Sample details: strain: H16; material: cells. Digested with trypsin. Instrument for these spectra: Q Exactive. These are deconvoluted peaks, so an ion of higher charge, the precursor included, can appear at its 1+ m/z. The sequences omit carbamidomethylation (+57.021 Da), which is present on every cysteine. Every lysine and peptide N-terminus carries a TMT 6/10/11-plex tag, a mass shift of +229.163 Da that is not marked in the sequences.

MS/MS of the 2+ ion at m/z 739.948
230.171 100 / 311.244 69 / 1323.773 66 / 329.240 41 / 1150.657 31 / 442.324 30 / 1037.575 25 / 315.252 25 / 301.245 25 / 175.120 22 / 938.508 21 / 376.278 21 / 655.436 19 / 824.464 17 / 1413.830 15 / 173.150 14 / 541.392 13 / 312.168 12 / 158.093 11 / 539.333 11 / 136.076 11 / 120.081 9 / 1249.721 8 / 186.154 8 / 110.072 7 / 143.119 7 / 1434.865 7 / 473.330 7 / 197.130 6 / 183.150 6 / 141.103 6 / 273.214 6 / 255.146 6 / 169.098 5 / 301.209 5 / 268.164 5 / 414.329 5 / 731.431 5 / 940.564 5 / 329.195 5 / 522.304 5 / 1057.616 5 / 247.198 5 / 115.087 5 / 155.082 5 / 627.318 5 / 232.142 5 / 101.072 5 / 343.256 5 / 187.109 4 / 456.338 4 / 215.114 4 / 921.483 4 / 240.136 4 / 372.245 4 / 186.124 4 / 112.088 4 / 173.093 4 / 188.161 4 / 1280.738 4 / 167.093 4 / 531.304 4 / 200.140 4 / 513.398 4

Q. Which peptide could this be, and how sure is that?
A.
* VIVNPSTPIGPR (very strong)

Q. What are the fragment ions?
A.
175.120  y1
329.195  y3
539.333  y5
824.464  y8
938.508  y9
1037.575  y10
1150.657  y11
329.240  b1
442.324  b2
541.392  b3
655.436  b4
940.564  b7
158.093  y1-NH3
255.146  y2-NH3
312.168  y3-NH3
522.304  y5-NH3
921.483  y9-NH3
301.245  a1
414.329  a2
513.398  a3
731.431  precursor-NH3 2+
268.164  internal PIG
112.088  R-NH3 immonium
230.171  whole tag

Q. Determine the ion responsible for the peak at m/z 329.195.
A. The ion observed at m/z 329.195 is y3. It represents the last 3 residues (GPR), charge 1+.

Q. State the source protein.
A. Flavonol reductase/cinnamoyl-CoA reductase (H16_B2168, Q0JZ74), residues 168 to 179.

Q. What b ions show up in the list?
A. b1, b2, b3, b4 and b7.